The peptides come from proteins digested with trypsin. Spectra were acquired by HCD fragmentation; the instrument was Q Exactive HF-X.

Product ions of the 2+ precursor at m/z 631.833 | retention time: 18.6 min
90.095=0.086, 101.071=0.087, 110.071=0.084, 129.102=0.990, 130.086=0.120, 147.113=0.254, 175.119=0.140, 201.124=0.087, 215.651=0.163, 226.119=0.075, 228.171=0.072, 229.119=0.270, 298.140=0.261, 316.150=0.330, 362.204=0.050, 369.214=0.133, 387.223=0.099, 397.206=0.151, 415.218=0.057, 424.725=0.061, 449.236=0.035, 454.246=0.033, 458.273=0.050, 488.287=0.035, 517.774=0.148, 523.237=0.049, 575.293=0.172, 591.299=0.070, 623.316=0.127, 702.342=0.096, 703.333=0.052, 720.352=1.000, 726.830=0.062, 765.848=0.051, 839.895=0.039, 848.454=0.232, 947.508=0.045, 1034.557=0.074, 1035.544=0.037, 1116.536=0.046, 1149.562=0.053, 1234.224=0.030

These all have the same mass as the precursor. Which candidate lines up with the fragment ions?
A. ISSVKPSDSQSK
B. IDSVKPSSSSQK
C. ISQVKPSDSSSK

Candidate B. Match counts for b and y ions: 8 for A, 15 for B and 6 for C.

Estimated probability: 99%
What each peak is:
- 147.113: y1
- 362.204: y3
- 449.236: y4
- 720.352: y7
- 848.454: y8
- 424.725: y8++
- 947.508: y9
- 1034.557: y10
- 517.774: y10++
- 1149.562: y11
- 575.293: y11++
- 229.119: b2
- 316.150: b3
- 415.218: b4
- 1116.536: b11
- 129.102: y1-H2O
- 130.086: y1-NH3
- 702.342: y7-H2O
- 703.333: y7-NH3
- 298.140: b3-H2O
- 397.206: b4-H2O
- 201.124: a2
- 387.223: a4
- 623.316: prec-NH3++
- 228.171: int VK
- 101.071: imm Q